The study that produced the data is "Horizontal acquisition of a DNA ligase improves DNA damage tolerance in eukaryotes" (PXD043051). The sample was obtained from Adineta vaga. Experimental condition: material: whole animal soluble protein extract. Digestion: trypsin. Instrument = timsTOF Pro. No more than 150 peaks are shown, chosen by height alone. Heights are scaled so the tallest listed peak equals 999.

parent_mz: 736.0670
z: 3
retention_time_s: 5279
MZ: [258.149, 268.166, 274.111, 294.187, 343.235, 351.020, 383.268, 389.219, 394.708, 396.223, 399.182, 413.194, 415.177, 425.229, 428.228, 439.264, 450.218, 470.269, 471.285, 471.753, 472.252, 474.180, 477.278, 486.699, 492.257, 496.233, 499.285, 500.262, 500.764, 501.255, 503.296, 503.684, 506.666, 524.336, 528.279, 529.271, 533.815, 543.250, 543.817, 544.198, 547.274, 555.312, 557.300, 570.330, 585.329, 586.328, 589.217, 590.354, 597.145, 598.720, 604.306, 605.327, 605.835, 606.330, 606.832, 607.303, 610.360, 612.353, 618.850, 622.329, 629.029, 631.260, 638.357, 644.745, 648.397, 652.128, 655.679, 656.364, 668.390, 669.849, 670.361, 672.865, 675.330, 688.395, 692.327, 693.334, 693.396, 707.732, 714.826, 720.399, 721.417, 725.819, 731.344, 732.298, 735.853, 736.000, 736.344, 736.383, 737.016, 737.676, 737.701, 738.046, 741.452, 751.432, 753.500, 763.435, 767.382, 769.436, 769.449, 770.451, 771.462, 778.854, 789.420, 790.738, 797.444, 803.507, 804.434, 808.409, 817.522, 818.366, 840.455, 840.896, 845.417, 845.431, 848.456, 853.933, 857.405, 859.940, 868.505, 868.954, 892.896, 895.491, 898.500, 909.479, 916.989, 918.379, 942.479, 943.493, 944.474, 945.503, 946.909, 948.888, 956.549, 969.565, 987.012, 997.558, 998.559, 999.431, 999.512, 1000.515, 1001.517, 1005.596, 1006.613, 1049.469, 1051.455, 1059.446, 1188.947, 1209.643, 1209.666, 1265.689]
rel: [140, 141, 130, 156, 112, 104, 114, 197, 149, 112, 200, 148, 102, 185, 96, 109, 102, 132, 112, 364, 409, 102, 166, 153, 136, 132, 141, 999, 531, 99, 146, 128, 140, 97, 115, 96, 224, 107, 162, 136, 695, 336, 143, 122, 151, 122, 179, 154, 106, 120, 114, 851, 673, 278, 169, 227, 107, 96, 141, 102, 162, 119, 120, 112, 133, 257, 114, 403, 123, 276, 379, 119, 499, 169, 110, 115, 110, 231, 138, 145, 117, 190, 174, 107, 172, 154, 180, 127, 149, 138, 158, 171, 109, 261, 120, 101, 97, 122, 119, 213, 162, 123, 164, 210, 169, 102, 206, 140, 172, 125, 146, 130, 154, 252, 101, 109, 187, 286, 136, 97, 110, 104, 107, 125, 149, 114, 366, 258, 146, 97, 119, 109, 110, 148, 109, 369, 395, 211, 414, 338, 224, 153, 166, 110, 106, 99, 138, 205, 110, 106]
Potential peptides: not identified
Precursor neutral mass: 2205.179 Da